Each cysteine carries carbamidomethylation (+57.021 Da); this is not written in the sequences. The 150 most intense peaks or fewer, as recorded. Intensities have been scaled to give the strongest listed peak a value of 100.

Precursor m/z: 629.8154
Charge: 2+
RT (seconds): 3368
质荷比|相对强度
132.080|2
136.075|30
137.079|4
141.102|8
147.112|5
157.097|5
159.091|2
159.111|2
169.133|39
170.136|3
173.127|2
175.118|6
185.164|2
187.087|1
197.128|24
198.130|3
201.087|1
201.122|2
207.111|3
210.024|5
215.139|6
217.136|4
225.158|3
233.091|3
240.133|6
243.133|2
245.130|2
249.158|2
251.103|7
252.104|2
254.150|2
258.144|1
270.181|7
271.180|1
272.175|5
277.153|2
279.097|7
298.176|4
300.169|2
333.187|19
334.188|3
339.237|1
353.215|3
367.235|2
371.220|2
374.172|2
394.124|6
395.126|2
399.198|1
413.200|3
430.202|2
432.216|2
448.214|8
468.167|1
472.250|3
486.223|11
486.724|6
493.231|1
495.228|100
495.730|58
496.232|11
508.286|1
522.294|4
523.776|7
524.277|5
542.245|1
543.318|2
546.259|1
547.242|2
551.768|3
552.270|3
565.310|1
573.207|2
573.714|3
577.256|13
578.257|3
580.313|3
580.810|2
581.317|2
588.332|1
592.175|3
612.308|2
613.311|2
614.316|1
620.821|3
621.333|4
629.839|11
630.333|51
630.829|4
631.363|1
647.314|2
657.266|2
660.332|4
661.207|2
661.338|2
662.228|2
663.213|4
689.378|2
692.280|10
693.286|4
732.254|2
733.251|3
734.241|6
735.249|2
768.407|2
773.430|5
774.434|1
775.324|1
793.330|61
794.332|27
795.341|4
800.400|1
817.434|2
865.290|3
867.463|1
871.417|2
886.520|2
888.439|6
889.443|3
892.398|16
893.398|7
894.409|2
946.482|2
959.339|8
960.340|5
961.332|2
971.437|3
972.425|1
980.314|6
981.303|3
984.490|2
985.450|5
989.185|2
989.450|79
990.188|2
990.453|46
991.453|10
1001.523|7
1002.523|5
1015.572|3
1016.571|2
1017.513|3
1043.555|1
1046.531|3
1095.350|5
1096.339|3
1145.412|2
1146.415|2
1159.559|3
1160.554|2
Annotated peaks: y1 = 175.12; y3 = 333.19; y4 = 448.21; y5 = 577.26; y6 = 692.28; y7 = 793.33; y8 = 892.40; y9 = 989.45; y9²⁺ = 495.23; y10²⁺ = 551.77; y11 = 1159.56; b2 = 157.10; b3 = 270.18; b4 = 367.24; y4-H2O = 430.20; y7-H2O = 775.32; y9-H2O = 971.44; y9-NH3 = 972.43; y9-H2O²⁺ = 486.22; a4 = 339.24; internal-PV-CO = 169.13; internal-VT-CO = 173.13; internal-PV = 197.13; internal-VT = 201.12; internal-PVT = 298.18; internal-PVTD = 413.20; internal-PVTDE = 542.25; internal-PVTDEN[Deamidated] = 657.27; internal-PV-CO 13C = 170.14; internal-PV 13C = 198.13; y3 13C = 334.19; y9-H2O²⁺ 13C = 486.72; y9²⁺ 13C = 495.73; y9²⁺ 13C2 = 496.23; y10²⁺ 13C = 552.27; y5 13C = 578.26; y6 13C = 693.29; y7 13C = 794.33; y7 13C2 = 795.34; y8 13C = 893.40; y8 13C2 = 894.41; y9 13C = 990.45; y9 13C2 = 991.45; y11 13C = 1160.55
Putative IDs:
* VGIPVTDEN[Deamidated]GTR (confident, 99%)
Calculated mass: 1257.6201 Da; Mass error: -3.1 ppm; Intensity explained: 61%; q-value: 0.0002; Measured neutral mass: 1257.616 Da

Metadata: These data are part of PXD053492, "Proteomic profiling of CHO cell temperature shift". Organism(s): Cricetulus griseus. Cleavage enzyme: trypsin. The spectra come from Orbitrap Eclipse, and fragmentation was by HCD.